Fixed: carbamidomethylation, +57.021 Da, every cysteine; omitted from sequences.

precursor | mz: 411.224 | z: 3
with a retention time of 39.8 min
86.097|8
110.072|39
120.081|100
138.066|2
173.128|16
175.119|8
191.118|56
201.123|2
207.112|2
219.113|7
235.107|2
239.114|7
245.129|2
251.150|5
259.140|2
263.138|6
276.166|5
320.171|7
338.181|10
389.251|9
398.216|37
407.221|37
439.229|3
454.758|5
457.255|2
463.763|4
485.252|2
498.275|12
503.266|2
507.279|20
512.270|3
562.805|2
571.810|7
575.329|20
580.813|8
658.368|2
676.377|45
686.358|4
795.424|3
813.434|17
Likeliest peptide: AFSLHTWLTR - secure, 99%
Mods: none
Formula: C58H86N16O14
Calculated mass: 1230.6509 Da
Share of listed intensity explained: 96%
Bond coverage: 9 of 9
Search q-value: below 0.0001
Observed mass: 1230.650 Da
Labelled peaks: y1 (175.119), y2 (276.166), y3 (389.251), y4 (575.329), y5 (676.377), y6 (813.434), y6++ (407.221), y7++ (463.763), y8++ (507.279), y9++ (580.813), b2 (219.113), y2-NH3 (259.140), y5-H2O (658.368), y6-H2O (795.424), y6-H2O++ (398.216), y7-H2O++ (454.758), y8-H2O++ (498.275), y9-H2O++ (571.810), a2 (191.118), SL-CO internal (173.128), SL internal (201.123), FS-CO internal (207.112), FS internal (235.107), HT internal (239.114), LH internal (251.150), SLH-H2O internal (320.171), SLH internal (338.181), SLHT internal (439.229), FSLH internal (485.252), L/I immonium (86.097), H immonium (110.072), F immonium (120.081)

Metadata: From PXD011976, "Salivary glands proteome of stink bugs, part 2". Organism(s): Nezara viridula. Experimental condition: material: salivary glands; sex and stage: mature female; extract: soluble protein extract, trypsin digest. Enzymatic digestion was performed using trypsin. Measurements were performed with Q Exactive Plus as the instrument.